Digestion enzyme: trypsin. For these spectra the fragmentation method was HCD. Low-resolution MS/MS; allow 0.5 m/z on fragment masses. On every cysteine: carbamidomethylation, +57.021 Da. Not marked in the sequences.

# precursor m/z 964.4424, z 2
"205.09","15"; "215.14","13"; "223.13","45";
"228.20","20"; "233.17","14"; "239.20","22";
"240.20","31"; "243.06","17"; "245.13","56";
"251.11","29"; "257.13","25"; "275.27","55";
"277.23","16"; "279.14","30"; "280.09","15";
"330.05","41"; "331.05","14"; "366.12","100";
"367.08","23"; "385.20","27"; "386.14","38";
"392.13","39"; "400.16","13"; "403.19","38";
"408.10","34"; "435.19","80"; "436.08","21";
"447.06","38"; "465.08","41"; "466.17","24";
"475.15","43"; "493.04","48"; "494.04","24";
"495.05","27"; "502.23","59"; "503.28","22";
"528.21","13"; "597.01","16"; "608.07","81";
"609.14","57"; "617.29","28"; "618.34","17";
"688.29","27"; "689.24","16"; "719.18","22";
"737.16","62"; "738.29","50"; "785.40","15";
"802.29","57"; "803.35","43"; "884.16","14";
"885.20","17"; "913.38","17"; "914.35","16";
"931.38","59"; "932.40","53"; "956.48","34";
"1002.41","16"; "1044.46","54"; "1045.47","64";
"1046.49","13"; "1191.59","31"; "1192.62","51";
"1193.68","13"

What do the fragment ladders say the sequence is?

Since the precursor at m/z 964.4424 has charge 2+, its neutral mass is 1926.870 Da.

Beginning at water plus a proton (19.018), read the y ions from the C-terminus:
y2 275.27: +256.25 = perhaps K/Q + K/Q
y3 403.19: +127.92 = K/Q
y4 502.23: +99.04 = V
y5 617.29: +115.06 = D
y6 688.29: +71.00 = A
y7 802.29: +114.00 = N
y8 931.38: +129.09 = E
y9 1044.46: +113.08 = L/I
y10 1191.59: +147.13 = F
Spacing between the final y ion and MH+: 736.29 = a stretch that the mass alone does not identify

The b series is read from the N-terminus and starts from a proton (1.007):
b2 243.06: +242.05 = a gap, perhaps E + L/I, or K/Q + N
b3 330.05: +86.99 = S
b4 493.04: +162.99 = Y
b5 608.07: +115.03 = D
b6 737.16: +129.09 = E
b7 884.16: +147.00 = F

The steps fix [242.05]SYDEFLENADV(K/Q)[256.25], where a mass stands for residues that they leave open. Any L could be I.

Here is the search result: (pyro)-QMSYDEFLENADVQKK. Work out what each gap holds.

(pyro)-QM weighs 242.073, for the gap of 242.05.
KK weighs 256.190, for the gap of 256.25.
Whole peptide: calculated 1926.867 Da, measured 1926.870.

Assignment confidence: 0.99
Interpreted peaks: y2 275.27, y3 403.19, y4 502.23, y5 617.29, y6 688.29, y7 802.29, y8 931.38, y9 1044.46, y10 1191.59, b2 243.06, b3 330.05, b4 493.04, b5 608.07, b6 737.16, b7 884.16, y2-H2O 257.13, y3-H2O 385.20, y7-NH3 785.40, y8-H2O 913.38, b4-H2O 475.15, b6-H2O 719.18, a4 465.08, y4 isotope 503.28, y6 isotope 689.24